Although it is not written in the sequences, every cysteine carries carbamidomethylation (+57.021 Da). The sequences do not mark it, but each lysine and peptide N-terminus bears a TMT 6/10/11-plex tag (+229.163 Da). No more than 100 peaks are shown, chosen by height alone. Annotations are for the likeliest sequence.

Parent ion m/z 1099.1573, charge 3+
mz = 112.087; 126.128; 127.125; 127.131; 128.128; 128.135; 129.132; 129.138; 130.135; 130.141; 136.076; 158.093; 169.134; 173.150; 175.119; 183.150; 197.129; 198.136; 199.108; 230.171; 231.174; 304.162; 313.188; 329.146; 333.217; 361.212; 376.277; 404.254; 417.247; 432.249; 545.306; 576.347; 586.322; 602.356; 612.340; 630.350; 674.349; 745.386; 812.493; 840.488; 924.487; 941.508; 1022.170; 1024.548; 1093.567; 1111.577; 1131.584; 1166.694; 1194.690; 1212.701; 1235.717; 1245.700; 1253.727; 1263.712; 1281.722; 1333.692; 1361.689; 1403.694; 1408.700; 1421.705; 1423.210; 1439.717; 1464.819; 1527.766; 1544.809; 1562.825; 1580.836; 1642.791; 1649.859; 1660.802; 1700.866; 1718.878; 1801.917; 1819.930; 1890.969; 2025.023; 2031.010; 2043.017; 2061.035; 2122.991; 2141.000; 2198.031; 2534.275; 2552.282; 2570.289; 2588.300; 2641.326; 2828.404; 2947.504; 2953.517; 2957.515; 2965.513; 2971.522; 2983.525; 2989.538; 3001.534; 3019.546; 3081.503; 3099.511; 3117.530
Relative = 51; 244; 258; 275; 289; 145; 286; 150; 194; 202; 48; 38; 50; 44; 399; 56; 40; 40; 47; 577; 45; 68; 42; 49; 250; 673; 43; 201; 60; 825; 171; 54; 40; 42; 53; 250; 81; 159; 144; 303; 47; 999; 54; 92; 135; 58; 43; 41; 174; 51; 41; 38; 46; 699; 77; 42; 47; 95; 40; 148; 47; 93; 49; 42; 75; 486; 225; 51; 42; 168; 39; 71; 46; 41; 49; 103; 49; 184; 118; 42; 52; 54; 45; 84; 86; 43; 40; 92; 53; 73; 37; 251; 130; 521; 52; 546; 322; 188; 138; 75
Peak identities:
  175.119 y1
  304.162 y2
  417.247 y3
  545.306 y4
  674.349 y5
  745.386 y6
  941.508 y8
  361.212 b1
  432.249 b2
  630.350 b4
  840.488 b6
  1194.690 b9
  1361.689 b10
  1660.802 b13
  158.093 y1-NH3
  924.487 y8-NH3
  1024.548 y9-H3PO4
  1111.577 y10-H3PO4
  612.340 b4-H2O
  1263.712 b10-H3PO4
  1527.766 b12-H2O
  1562.825 b13-H3PO4
  1642.791 b13-H2O
  1649.859 b14-H3PO4
  333.217 a1
  404.254 a2
  602.356 a4
  812.493 a6
  1166.694 a9
  1333.692 a10
  169.134 int PV-CO
  197.129 int PV
  199.108 int PT
  329.146 int AEQ
  112.087 Imm-R-NH3
  230.171 tag ion
  126.128 tag reporter
  127.125 tag reporter
  127.131 tag reporter
  128.128 tag reporter
  128.135 tag reporter
  129.132 tag reporter
  129.138 tag reporter
  130.135 tag reporter
  130.141 tag reporter
  231.174 tag ion 13C
Rank 1: MAPTPIPTRS[Phospho]PSDSS[Phospho]TAST[Phospho]PVAEQIER
P(correct): 45%
Other contenders: MAPTPIPTRS[Phospho]PSDSST[Phospho]AST[Phospho]PVAEQIER (prob. 30%)
Localization is not certain.

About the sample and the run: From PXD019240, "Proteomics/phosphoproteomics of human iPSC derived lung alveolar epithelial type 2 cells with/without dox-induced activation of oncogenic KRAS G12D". The sample analysed here came from Homo sapiens. Digestion: trypsin. Mass spectrometer used: Q Exactive HF-X. Multiply charged fragments may be listed at their singly charged m/z, since the data were charge-deconvoluted.